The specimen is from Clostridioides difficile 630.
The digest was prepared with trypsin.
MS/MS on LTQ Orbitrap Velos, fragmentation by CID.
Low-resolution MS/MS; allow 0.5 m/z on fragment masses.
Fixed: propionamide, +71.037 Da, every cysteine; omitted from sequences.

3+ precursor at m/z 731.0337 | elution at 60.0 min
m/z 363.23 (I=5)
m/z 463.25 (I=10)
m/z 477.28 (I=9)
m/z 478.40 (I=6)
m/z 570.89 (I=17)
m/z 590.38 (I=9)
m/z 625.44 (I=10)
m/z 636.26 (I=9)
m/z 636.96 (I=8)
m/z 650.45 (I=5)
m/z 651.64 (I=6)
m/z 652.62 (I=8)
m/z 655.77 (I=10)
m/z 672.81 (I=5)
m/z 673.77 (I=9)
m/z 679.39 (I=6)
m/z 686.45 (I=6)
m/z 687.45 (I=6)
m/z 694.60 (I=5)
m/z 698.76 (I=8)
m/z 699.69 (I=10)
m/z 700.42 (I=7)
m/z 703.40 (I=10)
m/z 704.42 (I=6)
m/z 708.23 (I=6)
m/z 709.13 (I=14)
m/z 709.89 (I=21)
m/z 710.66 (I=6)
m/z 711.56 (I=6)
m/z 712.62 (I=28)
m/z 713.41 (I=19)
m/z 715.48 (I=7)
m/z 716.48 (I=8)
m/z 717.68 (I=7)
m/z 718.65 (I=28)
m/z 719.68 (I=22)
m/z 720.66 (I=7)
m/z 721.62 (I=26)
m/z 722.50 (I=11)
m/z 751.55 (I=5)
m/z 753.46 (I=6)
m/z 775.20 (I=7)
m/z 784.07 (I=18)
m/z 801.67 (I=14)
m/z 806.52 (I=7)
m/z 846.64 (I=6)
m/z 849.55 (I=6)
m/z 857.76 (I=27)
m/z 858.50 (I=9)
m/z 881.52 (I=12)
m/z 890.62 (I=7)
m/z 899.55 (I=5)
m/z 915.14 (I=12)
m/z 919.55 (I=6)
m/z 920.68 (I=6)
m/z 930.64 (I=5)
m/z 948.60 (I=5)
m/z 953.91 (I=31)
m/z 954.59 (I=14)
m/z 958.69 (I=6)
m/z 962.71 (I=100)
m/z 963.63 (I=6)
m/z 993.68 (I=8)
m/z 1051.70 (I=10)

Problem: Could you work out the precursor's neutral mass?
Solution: 2190.079 Da, where the mass equals 3 times (m/z − 1.00728).

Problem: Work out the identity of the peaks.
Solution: y3+ at 363.23, y4+ at 477.28, y9++ at 570.89, y5+ at 590.38, b6+ at 625.44, y11++ at 655.77, y6-H2O+ at 700.42, b7+ at 753.46, y13++ at 784.07, b14++ at 801.67, y7+ at 846.64, y14++ or b15++ at 857.76, b8+ at 881.52, b16++ at 915.14, y16-H2O++ or y16-NH3++ at 953.91, b17++ at 958.69, y16++ at 962.71, y8+ at 993.68, b10+ at 1051.70

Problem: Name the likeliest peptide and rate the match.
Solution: GPIPLFQQGLM(+15.99)M(+15.99)QQLNSEK [near certain]